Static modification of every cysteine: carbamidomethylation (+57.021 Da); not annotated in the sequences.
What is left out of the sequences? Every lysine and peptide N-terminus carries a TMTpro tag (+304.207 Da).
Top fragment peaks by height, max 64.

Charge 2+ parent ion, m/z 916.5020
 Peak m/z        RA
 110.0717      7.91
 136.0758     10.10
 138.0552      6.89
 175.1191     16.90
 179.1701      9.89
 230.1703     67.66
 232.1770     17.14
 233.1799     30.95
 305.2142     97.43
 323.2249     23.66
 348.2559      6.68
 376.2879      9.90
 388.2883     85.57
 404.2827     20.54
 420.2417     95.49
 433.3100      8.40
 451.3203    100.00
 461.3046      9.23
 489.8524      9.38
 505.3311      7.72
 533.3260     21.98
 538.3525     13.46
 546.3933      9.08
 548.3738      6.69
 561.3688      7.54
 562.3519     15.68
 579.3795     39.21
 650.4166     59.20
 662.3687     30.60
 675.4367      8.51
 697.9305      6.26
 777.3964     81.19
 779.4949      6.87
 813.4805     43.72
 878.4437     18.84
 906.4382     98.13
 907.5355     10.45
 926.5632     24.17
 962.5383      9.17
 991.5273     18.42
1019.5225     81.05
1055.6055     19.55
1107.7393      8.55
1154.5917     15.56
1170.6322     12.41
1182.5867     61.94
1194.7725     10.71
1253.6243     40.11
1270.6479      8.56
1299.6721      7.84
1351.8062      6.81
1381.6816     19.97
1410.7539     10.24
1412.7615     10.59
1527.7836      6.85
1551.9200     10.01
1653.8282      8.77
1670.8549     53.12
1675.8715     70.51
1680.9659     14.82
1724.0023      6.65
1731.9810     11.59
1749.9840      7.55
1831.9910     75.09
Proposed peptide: DLEDELYAQK
Chance of being right: 99%
PTMs: only the fixed ones
Formula: C69[13C]14H132N14[15N]4O27
Intensity explained: 64%
Cleavages seen: 9 of 9
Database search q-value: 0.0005
Neutral mass: 1830.989 Da
Cleavage: one end was not made by the enzyme
Residues the ladder does not order: none
Peak labels:
136.0758	imm Y
305.2142	whole tag
420.2417	b(1)
433.3100	y(1)-H2O
451.3203	y(1)
505.3311	a(2)
533.3260	b(2)
561.3688	y(2)-H2O
562.3519	y(2)-NH3
579.3795	y(2)
650.4166	y(3)
662.3687	b(3)
777.3964	b(4)
813.4805	y(4)
878.4437	a(5)
906.4382	b(5)
926.5632	y(5)
991.5273	a(6)
1019.5225	b(6)
1055.6055	y(6)
1154.5917	a(7)
1170.6322	y(7)
1182.5867	b(7)
1253.6243	b(8)
1299.6721	y(8)
1381.6816	b(9)
1412.7615	y(9)
1831.9910	p

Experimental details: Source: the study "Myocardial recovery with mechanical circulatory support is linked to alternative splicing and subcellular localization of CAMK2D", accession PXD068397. Source organism: Homo sapiens. The enzyme used for digestion was trypsin. Acquisition was done on Q Exactive HF-X. Note that fragments of known charge are reported as if singly charged.